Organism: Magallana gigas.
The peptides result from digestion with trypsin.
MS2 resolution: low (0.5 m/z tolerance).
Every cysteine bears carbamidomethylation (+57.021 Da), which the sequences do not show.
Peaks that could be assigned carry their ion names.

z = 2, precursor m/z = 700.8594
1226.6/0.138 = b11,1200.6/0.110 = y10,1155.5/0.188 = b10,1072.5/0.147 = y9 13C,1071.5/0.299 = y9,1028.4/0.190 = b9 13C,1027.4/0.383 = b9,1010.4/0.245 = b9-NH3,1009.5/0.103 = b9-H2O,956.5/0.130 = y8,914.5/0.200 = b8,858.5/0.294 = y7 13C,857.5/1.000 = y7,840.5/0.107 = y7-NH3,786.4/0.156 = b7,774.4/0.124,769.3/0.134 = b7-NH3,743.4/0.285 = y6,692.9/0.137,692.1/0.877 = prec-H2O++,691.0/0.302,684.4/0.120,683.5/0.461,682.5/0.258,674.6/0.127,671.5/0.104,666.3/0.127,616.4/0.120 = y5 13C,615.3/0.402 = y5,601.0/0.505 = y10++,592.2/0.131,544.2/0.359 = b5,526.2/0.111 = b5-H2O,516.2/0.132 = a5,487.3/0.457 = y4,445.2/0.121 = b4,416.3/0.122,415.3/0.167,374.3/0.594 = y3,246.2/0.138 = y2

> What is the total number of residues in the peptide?
12 residues long.

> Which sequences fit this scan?
SLEDVNQQIQAR 99%

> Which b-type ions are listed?
b4, b5, b7, b8, b9, b10 and b11.

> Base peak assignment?
The ion y7 gives the peak at m/z 857.5; it corresponds to the last 7 residues (NQQIQAR), charge 1+.

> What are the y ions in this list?
y2, y3, y4, y5, y6, y7, y8, y9 and y10.

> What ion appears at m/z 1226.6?
m/z 1226.6, ion b11, the first 11 residues (SLEDVNQQIQA), charge 1+.